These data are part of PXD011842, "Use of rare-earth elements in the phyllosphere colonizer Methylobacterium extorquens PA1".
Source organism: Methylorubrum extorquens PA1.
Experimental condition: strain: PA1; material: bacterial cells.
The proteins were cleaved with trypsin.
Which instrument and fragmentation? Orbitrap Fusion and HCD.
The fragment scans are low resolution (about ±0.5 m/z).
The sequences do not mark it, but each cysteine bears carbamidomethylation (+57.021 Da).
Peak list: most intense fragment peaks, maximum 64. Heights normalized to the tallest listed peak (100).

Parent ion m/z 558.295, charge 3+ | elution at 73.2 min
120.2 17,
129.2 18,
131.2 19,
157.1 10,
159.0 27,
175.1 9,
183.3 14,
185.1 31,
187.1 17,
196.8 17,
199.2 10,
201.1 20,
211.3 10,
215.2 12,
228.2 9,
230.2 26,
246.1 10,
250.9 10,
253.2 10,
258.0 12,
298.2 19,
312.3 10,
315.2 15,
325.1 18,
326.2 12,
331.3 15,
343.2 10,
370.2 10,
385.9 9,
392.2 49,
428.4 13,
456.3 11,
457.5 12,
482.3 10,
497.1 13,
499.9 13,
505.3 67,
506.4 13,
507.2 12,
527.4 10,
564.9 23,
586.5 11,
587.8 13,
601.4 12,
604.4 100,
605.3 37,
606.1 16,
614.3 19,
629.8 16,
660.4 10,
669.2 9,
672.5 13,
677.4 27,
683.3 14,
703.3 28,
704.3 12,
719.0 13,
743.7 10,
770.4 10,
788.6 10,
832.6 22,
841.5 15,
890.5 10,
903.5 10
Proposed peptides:
1) SAALLAGEGAEVVLCGR [0.99]
Modified residues: only the fixed ones
Molecular formula: C70H121N21O24S
Monoisotopic mass: 1671.8614 Da
Share of listed intensity explained: 45%
Backbone bonds with an ion: 12 of 16
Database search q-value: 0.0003
Precursor neutral mass: 1671.863 Da
Order not shown by the fragments: S1-A2, G7-G9, C15-G16
Fragment ions: [(604.4, "y5"), (505.3, "y4"), (392.2, "y3"), (605.3, "y5 M+1"), (703.3, "y6"), (159.0, "b2"), (230.2, "b3"), (832.6, "y7"), (841.5, "b10"), (506.4, "y4 M+1"), (428.4, "a5"), (704.3, "y6 M+1"), (456.3, "b5"), (253.2, "y4²⁺"), (157.1, "y1-H2O"), (343.2, "b4"), (527.4, "b6"), (903.5, "y8"), (770.4, "b9"), (385.9, "b9²⁺"), (175.1, "y1")]